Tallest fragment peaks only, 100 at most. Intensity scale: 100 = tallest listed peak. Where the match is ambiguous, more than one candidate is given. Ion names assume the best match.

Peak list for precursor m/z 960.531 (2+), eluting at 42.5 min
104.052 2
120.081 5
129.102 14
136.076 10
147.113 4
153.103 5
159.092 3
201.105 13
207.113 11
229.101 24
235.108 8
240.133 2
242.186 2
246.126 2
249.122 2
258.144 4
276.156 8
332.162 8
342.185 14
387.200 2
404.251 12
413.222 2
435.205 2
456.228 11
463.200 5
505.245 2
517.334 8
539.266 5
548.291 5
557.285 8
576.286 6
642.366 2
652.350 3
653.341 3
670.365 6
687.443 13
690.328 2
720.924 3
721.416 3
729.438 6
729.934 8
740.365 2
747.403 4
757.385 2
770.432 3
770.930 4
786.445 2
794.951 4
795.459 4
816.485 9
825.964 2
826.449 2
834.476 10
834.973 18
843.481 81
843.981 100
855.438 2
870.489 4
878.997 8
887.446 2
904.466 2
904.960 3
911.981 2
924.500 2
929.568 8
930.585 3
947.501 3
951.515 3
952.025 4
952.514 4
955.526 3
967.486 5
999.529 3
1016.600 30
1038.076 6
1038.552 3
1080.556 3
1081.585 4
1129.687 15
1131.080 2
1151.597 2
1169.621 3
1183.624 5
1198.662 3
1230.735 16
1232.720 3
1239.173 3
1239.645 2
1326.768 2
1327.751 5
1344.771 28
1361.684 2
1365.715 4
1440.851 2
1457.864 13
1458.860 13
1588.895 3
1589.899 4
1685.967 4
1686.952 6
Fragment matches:
y1 +K	147.11
y2 +E	276.16
y3 +K	404.25
y4 +L	517.33
y6 +GL	687.44
y7 +E	816.49
y8 +L	929.57
y9 +S	1016.60
y10 +L	1129.69
y11 +T	1230.74
y12 +N	1344.77
y13 +L	1457.86
y13++	729.44
y14 +M	1588.90
y14++	794.95
y15 +P	1685.97
y15++	843.48
y16++ +A	879.00
b2 +YA	235.11
b3 +P	332.16
b4 +M	463.20
b5 +L	576.29
b6 +N	690.33
b8 +TL	904.47
y1-H2O	129.10
y2-H2O	258.14
y12-H2O	1326.77
y12-NH3	1327.75
y13-NH3	1440.85
y13-NH3++	720.92
y14-NH3++	786.45
y15-H2O++	834.48
y15-NH3++	834.97
y16-NH3++	870.49
b8-NH3	887.45
a2	207.11
a4	435.21
a5	548.29
prec-H2O++	951.52
prec-NH3++	952.03
int(PM-CO)	201.11
int(PM)	229.10
int(LK)	242.19
int(PML)	342.19
int(APML)	413.22
int(PMLN)	456.23
immonium M	104.05
immonium Y	136.08
y13++ isotope	729.93
y14++ isotope	795.46
y15++ isotope	843.98
y13 isotope	1458.86
y14 isotope	1589.90
Possible sequences:
1) YAPMLNTLSLEGLLKEK	very high
Molecular formula: C87H146N20O26S
Explained intensity: 79%
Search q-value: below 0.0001
From protein: Tetratricopeptide TPR_2 repeat protein (Amuc_0544, B2UP12)
Position in protein: 412-428
Taxon: Akkermansia muciniphila

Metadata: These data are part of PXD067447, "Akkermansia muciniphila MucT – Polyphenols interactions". The sample was taken from Akkermansia muciniphila ATCC BAA-835. Conditions of this sample: strain: MucT (ATCC BAA-835); material: cells; medium: basal medium; treatment: vehicle control; time: 12 h. Cleaved with trypsin. The instrument was Orbitrap Exploris 480, and the fragmentation method was HCD.